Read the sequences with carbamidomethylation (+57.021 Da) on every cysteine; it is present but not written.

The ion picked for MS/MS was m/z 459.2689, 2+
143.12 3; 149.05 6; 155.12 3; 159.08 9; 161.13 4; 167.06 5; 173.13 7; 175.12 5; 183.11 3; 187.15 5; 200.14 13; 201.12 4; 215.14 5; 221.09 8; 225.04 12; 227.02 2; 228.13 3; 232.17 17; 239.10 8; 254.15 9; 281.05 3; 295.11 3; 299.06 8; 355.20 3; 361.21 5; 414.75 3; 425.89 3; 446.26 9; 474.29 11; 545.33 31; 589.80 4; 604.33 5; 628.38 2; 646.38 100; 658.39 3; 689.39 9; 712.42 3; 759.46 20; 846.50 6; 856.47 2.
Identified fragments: nothing assigned
Peptide: not identified

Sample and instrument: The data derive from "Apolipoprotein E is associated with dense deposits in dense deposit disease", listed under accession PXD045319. Sample: Homo sapiens. The sample: material: laser-microdissected glomeruli (FFPE kidney biopsy); clinical group: dense deposit disease. The protease here was trypsin.